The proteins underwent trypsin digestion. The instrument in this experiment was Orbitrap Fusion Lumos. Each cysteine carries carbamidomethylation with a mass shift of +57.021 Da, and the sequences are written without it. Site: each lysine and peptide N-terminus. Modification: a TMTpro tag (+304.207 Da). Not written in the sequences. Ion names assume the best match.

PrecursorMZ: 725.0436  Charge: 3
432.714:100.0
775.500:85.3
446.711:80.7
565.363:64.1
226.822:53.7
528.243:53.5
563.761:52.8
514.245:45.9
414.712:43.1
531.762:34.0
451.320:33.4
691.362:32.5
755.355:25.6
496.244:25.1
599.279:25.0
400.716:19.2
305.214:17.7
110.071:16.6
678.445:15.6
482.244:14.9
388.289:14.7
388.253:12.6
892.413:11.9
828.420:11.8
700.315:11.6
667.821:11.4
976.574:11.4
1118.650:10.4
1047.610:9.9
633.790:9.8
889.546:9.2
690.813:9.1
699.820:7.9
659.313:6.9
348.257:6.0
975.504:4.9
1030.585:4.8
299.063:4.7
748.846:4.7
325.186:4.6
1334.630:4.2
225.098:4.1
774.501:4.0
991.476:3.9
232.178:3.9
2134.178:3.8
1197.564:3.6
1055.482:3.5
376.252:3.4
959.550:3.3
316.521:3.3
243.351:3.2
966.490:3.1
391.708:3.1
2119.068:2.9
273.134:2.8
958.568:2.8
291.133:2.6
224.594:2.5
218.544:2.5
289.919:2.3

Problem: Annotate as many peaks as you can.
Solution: y1 +K = 451.320, y2 +N = 565.363, y3 +L = 678.445, y4 +P = 775.500, y4++ = 388.253, y5 +N = 889.546, y6 +S = 976.574, y7 +A = 1047.610, y8 +A = 1118.650, b4 = 755.355, b5 +H = 892.413, b5++ = 446.711, b6 +Y = 1055.482, b6++ = 528.243, b7++ +A = 563.761, b8 +A = 1197.564, b8++ = 599.279, b10++ +SN = 699.820, y6-H2O = 958.568, y6-NH3 = 959.550, y7-NH3 = 1030.585, b4-CH4SO = 691.362, b5-CH4SO = 828.420, b6-CH4SO = 991.476, b9-H2O++ = 633.790, b10-CH4SO = 1334.630, b10-H2O++ = 690.813, internal-NPL = 325.186, H immonium = 110.071, intact tag = 305.214, b10++ M+1 = 700.315

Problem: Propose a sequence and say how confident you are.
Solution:
1. STM(+15.99)DHYAASNPLNK (99%)

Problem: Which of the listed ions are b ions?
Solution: b4, b5, b6, b7, b8 and b10.

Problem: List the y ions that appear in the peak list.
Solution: y1, y2, y3, y4, y5, y6, y7 and y8.